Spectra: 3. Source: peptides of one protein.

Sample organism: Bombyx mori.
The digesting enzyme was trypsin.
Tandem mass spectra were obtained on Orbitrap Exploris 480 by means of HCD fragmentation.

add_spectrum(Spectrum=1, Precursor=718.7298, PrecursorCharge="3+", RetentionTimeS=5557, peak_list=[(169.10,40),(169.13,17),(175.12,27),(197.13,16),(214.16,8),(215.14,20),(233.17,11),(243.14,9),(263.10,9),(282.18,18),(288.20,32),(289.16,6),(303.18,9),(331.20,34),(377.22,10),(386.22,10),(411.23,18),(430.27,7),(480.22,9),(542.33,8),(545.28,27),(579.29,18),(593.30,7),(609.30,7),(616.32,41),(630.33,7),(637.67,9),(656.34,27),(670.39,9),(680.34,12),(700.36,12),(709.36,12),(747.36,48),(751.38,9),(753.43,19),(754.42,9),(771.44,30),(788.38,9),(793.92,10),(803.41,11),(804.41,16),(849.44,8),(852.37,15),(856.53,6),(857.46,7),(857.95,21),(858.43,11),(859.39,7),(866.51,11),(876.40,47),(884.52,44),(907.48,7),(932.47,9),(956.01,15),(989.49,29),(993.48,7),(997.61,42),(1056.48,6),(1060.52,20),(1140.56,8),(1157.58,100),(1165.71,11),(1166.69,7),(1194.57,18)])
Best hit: KISNVQTIIPALEMANQQR
Posterior probability: 0.99
Annotated peaks:
int PA	169.10
y1	175.12
int TI-H2O	197.13
int TI	215.14
int LE	243.14
int IPA	282.18
y2	303.18
b7-H2O 2+	377.22
b7 2+	386.22
int PALE	411.23
b5	542.33
y4	545.28
y10 2+	579.29
y5	616.32
b6	670.39
y6	747.36
b7-H2O	753.43
b7-NH3	754.42
b7	771.44
a8	856.53
b8-H2O	866.51
y7	876.40
b8	884.52
y8	989.49
b9	997.61
y9	1060.52
y10	1157.58

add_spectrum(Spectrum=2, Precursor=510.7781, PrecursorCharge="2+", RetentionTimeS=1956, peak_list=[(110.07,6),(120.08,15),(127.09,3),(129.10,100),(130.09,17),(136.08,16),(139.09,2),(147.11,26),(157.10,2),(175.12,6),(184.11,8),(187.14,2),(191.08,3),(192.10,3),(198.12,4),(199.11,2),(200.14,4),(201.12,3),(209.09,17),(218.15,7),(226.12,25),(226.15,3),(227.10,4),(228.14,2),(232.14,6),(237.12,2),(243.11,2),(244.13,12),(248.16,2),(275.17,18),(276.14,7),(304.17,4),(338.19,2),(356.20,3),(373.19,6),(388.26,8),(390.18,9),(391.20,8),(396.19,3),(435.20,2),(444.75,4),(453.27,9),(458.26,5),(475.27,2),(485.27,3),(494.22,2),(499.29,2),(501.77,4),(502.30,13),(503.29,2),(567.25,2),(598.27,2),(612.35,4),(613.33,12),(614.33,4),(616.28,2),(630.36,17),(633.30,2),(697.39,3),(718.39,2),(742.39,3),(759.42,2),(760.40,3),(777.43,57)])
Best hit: DKFQNIGAK
Posterior probability: 0.99
Annotated peaks:
immonium F	120.08
y1-H2O	129.10
y1-NH3	130.09
y1	147.11
y2-H2O	200.14
y2-NH3	201.12
y2	218.15
b2-H2O	226.12
int NI	228.14
int QN	243.11
b2	244.13
y3	275.17
int FQ	276.14
b3-H2O	373.19
y4	388.26
int FQN	390.18
b3	391.20
y8-NH3 2+	444.75
y8 2+	453.27
y5-NH3	485.27
p-H2O 2+	501.77
y5	502.30
y6-NH3	613.33
b5-NH3	616.28
y6	630.36
b5	633.30
y7-NH3	760.40
y7	777.43

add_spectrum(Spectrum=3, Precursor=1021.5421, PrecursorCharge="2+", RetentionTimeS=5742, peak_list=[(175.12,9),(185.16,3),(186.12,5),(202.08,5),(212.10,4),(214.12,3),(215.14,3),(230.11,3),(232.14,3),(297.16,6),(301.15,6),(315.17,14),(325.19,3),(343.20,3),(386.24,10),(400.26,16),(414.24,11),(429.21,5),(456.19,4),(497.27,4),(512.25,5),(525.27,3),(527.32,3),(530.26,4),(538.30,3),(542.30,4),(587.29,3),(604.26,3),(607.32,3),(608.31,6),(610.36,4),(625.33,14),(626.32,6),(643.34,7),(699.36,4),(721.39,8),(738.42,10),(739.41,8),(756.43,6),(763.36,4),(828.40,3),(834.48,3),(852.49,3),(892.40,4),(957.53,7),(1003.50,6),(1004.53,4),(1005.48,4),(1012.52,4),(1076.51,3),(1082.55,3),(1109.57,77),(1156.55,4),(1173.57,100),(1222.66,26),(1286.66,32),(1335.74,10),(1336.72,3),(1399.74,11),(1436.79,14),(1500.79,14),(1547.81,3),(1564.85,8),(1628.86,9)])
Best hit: ISNVQTIIPALEM(ox)ANQQR
Posterior probability: 0.99
Annotated peaks:
y1	175.12
int NV-CO	186.12
int SN	202.08
int QT-H2O	212.10
int NV	214.12
int TI	215.14
int QT	230.11
b3-H2O	297.16
int SNV	301.15
b3	315.17
int QTI-H2O	325.19
int QTI	343.20
a4	386.24
b4	414.24
int SNVQ	429.21
b5-NH3	525.27
b5	542.30
y10 2+	587.29
b6-H2O	625.33
b6-NH3	626.32
b6	643.34
y6-CH4SO	699.36
b7-H2O	738.42
b7-NH3	739.41
b7	756.43
y6	763.36
y7-CH4SO	828.40
b8-NH3	852.49
y7	892.40
y8	1005.48
y9-CH4SO	1012.52
y9	1076.51
y10-CH4SO	1109.57
y10-NH3	1156.55
y10	1173.57
y11-CH4SO	1222.66
y11	1286.66
y12-CH4SO	1335.74
y12	1399.74
y13-CH4SO	1436.79
y13	1500.79
y14-CH4SO	1564.85
y14	1628.86

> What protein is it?
Heat shock protein 60 (101741707, A0A8R2AFV9).

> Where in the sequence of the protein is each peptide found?
DKFQNIGAK (86-94), KISNVQTIIPALEMANQQR (248-266), ISNVQTIIPALEMANQQR (249-266).

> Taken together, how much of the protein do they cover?
Coverage: 28 of 572 residues, 5%.